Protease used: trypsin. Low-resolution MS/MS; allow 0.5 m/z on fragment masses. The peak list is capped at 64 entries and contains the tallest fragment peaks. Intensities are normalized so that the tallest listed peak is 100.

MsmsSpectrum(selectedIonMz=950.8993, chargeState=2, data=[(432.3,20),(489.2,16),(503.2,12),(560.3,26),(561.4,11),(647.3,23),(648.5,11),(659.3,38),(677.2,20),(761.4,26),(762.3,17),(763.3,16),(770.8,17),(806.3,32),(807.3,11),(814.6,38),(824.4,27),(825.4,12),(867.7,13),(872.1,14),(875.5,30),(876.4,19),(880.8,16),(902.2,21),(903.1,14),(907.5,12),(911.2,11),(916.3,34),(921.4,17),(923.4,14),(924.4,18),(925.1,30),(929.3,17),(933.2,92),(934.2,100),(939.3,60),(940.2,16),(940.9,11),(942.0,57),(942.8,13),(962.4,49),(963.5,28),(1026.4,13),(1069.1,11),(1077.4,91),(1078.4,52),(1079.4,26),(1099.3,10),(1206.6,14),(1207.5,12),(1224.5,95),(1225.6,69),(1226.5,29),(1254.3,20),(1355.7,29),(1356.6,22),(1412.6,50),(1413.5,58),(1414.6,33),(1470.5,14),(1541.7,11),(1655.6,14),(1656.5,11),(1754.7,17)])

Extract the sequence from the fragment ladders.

Given a precursor m/z of 950.8993 and a charge of 2+, the neutral mass equals 1899.784 Da.

With water plus a proton (19.018) as the starting point, the y ladder from the C-terminus reads:
y 432.3: +413.3 = an unassigned stretch
y 503.2: +70.9 = A
y 560.3: +57.1 = G
y 647.3: +87.0 = S
y 761.4: +114.1 = N
y 875.5: +114.1 = N
y 962.4: +86.9 = S
y 1077.4: +115.0 = D
y 1224.5: +147.1 = F
y 1355.7: +131.2 = M
y 1412.6: +56.9 = G
Interval from the last y ion to the full peptide (MH+): 488.2 = an unassigned stretch

Beginning at a proton (1.007), read the b ions from the N-terminus:
b 489.2: +488.2 = an unassigned stretch
b 677.2: +188.0 = a gap, perhaps G + M, or S + T
b 824.4: +147.2 = F
b 939.3: +114.9 = D
b 1026.4: +87.1 = S
b 1254.3: +227.9 = a gap, perhaps D + L/I, or E + V, or M + P, or N + N
b 1655.6: +401.3 = an unassigned stretch
b 1754.7: +99.1 = V
Difference between MH+ less water and the last b ion: 128.1 = K/Q

Across the two ladders, b 1655.6 to the complement of y 432.3: 186.1 = a gap, perhaps W, or A + D, or E + G, or S + V

From these steps alone: <488.2>GMFDSNNSGA<186.1>V(K/Q).

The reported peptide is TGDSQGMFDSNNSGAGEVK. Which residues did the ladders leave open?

TGDSQ accounts for the 488.2 gap (calc. 488.187).
GE accounts for the 186.1 gap (calc. 186.064).
Peptide mass: 1899.790 Da (calculated).

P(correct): 0.99
Fragment assignments: y4 432.3; y5 503.2; y6 560.3; y7 647.3; y8 761.4; y9 875.5; y10 962.4; y11 1077.4; y12 1224.5; y13 1355.7; y14 1412.6; y15(2+) 770.8; y16(2+) 814.6; y17(2+) 872.1; b5 489.2; b7 677.2; b8 824.4; b9 939.3; b10 1026.4; b12 1254.3; b17 1655.6; b18 1754.7; b7-H2O 659.3; b8-H2O 806.3; b9-H2O 921.4; prec-H2O(2+) 942.0; y6 13C 561.4; y7 13C 648.5; b8 13C 825.4; y9 13C 876.4; b9 13C 940.2; y10 13C 963.5; y11 13C 1078.4; y12 13C 1225.6; y13 13C 1356.6; b17 13C 1656.5